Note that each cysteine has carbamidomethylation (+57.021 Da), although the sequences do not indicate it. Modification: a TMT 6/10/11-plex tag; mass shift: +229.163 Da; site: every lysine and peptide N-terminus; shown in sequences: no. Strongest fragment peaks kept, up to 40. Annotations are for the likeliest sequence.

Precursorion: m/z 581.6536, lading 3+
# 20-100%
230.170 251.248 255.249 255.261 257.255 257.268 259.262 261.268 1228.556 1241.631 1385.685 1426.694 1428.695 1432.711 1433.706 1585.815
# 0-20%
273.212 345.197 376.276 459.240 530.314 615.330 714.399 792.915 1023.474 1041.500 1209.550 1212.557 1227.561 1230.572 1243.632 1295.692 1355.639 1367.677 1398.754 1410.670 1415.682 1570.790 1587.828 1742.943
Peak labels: 376.276 is y1 | 1398.754 is y11 | 345.197 is b1 | 459.240 is b2 | 615.330 is b4 | 714.399 is b5 | 1367.677 is b11 | 530.314 is a3 | 1742.943 is precursor | 230.170 is tag ion
Candidate: DNVGVVVFGNDK with a sodium ion in place of a proton (+21.982 Da); the site is not settled - 0.30
Neutral mass: 1741.939 Da

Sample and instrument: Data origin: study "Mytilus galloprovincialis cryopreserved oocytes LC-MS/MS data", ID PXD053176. This one is from Mytilus galloprovincialis. Sample conditions: material: oocytes; multiplexed conditions: seawater control, DMSO 1.5 M, ethylene glycol 1.5 M, each cryoprotectant with flash freezing or monitored slow freezing; fraction: 4. Proteins were cut into peptides with trypsin. Source instrument: LTQ Orbitrap Elite.